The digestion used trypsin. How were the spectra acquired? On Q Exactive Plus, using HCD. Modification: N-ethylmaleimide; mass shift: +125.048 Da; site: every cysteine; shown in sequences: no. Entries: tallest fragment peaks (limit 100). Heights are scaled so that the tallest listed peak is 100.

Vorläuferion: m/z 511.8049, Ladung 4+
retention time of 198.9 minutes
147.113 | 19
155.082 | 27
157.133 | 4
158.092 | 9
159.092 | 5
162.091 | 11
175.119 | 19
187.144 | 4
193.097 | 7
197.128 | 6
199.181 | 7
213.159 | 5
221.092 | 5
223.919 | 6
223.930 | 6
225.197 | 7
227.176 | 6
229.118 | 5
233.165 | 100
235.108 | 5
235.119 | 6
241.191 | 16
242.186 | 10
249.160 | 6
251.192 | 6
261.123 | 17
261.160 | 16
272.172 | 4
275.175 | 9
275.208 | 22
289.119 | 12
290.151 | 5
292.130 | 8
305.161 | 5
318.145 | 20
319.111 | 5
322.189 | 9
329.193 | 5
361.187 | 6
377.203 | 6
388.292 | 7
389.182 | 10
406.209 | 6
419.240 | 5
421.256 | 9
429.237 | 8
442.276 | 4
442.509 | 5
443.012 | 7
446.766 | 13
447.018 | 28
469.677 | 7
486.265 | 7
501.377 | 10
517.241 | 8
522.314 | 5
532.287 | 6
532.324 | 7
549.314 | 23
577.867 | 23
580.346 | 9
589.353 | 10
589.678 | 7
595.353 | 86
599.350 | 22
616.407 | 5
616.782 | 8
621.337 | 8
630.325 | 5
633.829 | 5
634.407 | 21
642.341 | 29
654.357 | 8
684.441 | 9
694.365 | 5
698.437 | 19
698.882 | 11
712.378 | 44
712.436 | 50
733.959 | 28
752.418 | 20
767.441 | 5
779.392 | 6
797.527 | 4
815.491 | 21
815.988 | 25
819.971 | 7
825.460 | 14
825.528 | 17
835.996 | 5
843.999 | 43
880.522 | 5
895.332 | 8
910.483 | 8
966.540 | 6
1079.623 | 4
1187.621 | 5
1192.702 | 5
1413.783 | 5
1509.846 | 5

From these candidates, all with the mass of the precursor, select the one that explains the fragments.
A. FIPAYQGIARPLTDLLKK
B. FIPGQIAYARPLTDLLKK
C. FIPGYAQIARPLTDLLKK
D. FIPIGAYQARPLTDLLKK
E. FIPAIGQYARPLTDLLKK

FIPGYAQIARPLTDLLKK, choice C. How many b and y ions does each candidate match? 12 for A, 11 for B, 14 for C, 11 for D and 11 for E.

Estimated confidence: confident, 99%
Fragment ions: y1 = 147.11 | y2 = 275.21 | y3 = 388.29 | y4 = 501.38 | y4^2 = 251.19 | y5 = 616.41 | y10^2 = 577.87 | y11^2 = 634.41 | y12^2 = 698.44 | y13^2 = 733.96 | y14^2 = 815.49 | y15^2 = 844.00 | y16^3 = 595.35 | y16^4 = 446.77 | b2 = 261.16 | a2 = 233.17 | GYA internal = 292.13 | PGY internal = 318.15 | PGYA internal = 389.18 | PGYAQ internal = 517.24 | PGYAQI internal = 630.33 | y14^2 M+1 = 815.99